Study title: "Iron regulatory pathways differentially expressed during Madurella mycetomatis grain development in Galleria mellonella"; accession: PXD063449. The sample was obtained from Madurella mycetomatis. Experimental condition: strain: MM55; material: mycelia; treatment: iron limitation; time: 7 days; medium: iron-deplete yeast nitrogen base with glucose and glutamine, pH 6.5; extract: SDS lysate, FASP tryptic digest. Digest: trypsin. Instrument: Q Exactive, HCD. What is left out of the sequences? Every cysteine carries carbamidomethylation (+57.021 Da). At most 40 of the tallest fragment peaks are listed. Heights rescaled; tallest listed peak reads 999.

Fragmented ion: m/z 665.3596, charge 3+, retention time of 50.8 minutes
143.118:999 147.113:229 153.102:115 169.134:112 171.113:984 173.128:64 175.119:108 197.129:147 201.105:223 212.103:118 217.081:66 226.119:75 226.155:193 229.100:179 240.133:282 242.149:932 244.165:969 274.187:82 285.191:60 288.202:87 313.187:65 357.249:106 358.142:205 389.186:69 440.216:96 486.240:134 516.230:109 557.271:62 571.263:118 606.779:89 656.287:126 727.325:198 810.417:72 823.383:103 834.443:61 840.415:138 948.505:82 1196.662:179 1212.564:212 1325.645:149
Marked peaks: {"y1 +K": 147.113, "y2 +P": 244.165, "y3 +I": 357.249, "y11": 1196.662, "b2 +GI": 171.113, "b3 +A": 242.149, "b4 +A": 313.187, "y2-H2O": 226.155, "b2-H2O": 153.102, "a2": 143.118, "a4": 285.191, "PM-CO internal": 201.105, "PN internal": 212.103, "DT internal": 217.081, "PM internal": 229.100, "AAP internal": 240.133, "PME internal": 358.142, "MEK internal": 389.186, "PNID internal": 440.216, "PMEK internal": 486.240, "PNIDTD internal": 656.287}
Shortlist:
#1 GIAAPMEKPNIDTDAIIPK - 0.90
PTMs: none | Theoretical neutral mass: 1993.0554 Da | Error: +0.8 ppm | Intensity explained: 75% | Bond coverage: 7 of 18 | From protein: 3-isopropylmalate dehydratase (MMYC01_204862, A0A175W5R4) | Location: 549-567 | Observed mass: 1993.057 Da | Residues the ladder does not order: G1-I2, P5-K8, P9-I16